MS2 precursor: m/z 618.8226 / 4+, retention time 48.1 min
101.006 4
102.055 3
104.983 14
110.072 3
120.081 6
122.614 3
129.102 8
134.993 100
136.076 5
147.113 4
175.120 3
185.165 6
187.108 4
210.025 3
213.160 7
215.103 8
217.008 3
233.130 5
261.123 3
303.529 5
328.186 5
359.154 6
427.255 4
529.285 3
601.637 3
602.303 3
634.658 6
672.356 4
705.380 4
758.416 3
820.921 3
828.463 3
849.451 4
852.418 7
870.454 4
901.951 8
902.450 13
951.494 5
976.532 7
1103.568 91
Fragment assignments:
immonium H	110.072
y1	175.120
b4	359.154
y16+++	601.637
y17+++	634.658
y18+++	672.356
y19+++	705.380
y7	849.451
y15++	852.418
y16++	901.951
y16++ M+1	902.450
y17++	951.494
Peptide: SGVDVLVVDSAHGHHIDIVTM(+15.99)VR
Confidence in the match: 90%
Next best: n/a
Chemical formula: C106H174N32O34S; Calculated monoisotopic mass: 2471.2591 Da; Explained intensity: 18%; Backbone bonds with an ion: 7 of 22; Protein: Inosine-5'-monophosphate dehydrogenase (guaB, A0ABT6TR57); Residues: 241-263

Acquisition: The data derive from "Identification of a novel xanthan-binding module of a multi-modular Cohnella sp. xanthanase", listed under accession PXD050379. The sample was prepared from Cohnella sp. Recorded for this sample: strain: 56 VKM B-36720; genome: JAZDQE000000000; material: culture supernatant (secretome); extract: in-gel tryptic digest. Digestion enzyme: trypsin. How were the spectra acquired? On Q Exactive HF, using HCD.